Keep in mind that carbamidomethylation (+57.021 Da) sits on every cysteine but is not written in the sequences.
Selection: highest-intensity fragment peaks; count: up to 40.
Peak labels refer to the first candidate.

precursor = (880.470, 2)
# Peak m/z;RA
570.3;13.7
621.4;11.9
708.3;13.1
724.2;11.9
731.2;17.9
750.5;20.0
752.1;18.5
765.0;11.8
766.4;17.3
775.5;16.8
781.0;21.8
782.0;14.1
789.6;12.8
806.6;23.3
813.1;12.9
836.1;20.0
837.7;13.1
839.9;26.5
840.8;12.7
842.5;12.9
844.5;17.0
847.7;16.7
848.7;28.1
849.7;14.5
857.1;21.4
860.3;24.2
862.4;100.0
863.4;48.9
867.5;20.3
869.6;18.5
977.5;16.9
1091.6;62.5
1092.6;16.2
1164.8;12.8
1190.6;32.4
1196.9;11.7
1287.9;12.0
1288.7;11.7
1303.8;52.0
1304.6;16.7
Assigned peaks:
- y5, 621.4
- y7 +QV, 848.7
- y8 +E, 977.5
- y9 +N, 1091.6
- y10 +V, 1190.6
- y11 +I, 1303.8
- b5, 570.3
- b7-NH3 or y13(2+), 766.4
- y7 iso1, 849.7
- y9 iso1, 1092.6
- y11 iso1, 1304.6
Proposed sequence: NNEVIVNEQVGYLLR
Chance of being right: 0.99
Formula: C77H126N22O25
Share of listed intensity explained: 32%
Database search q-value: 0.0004
Protein match: Glutathione synthetase (KP509_12G085000, A0A8T2TRH1)
Protein's organism: Ceratopteris richardii
Measured neutral mass: 1758.925 Da

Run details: The sample analysed here came from Ceratopteris richardii. The sample: run type: fraction series; material: frond extract; extract: native extract, size exclusion chromatography. Proteins were cut into peptides with trypsin. What were the spectra measured on? Orbitrap Fusion. Low-resolution MS/MS; allow 0.5 m/z on fragment masses.